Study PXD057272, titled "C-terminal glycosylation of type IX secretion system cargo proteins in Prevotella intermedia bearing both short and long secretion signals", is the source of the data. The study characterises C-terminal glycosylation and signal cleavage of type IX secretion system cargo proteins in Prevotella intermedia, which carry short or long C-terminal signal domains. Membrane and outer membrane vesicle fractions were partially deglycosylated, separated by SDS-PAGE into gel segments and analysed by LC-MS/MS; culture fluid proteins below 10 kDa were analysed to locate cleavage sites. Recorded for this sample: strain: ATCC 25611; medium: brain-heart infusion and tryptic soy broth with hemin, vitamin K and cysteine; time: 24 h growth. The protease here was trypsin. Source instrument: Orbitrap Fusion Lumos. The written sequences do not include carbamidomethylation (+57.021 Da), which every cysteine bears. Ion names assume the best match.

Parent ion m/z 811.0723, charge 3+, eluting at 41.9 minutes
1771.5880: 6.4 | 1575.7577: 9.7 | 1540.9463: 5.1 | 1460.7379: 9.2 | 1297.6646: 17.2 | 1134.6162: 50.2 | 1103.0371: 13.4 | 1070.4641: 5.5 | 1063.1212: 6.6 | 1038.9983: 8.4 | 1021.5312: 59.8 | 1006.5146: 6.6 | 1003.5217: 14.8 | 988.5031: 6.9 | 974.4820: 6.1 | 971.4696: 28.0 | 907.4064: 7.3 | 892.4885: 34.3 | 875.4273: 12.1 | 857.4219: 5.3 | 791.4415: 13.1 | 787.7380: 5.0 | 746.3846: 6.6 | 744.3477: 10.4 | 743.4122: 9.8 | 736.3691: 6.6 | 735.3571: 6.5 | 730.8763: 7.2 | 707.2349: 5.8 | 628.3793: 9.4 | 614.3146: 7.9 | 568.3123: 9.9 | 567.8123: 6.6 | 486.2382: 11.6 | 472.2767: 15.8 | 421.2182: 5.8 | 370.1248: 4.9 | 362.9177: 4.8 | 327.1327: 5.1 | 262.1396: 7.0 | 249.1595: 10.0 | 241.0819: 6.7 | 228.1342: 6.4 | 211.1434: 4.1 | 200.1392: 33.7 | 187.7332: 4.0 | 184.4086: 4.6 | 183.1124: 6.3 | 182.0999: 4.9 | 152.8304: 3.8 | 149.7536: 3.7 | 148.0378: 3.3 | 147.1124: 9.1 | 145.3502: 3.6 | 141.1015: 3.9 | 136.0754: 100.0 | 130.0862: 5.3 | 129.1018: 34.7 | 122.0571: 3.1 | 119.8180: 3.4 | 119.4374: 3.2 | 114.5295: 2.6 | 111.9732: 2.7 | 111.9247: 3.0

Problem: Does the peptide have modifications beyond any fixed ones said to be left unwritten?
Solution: Negative.

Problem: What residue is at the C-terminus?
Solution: It is lysine (K).

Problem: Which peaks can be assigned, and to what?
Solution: y1 +K at 147.1124; y2 +D at 262.1396; y4 +PL at 472.2767; y5 +R at 628.3793; y6 +Y at 791.4415; y7 +T at 892.4885; y8 +E at 1021.5312; y9 +I at 1134.6162; y9(2+) at 567.8123; y11 +YY at 1460.7379; y11(2+) at 730.8763; y12 +D at 1575.7577; b2 +NL at 228.1342; b5 +KEE at 614.3146; b8 +EID at 971.4696; b8(2+) at 486.2382; y1-18 at 129.1018; y1-17 at 130.0862; y8-18 at 1003.5217; a2 at 200.1392; int. PL at 211.1434; int. YY at 327.1327; int. TYR at 421.2182; imm. Y at 136.0754

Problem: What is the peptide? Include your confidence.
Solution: NLKEEEIDYYIETYRPLDK
Confidence in the match: 99%

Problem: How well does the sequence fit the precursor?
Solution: The theoretical value, m/z 811.0724, yields a relative error of -0.2 ppm.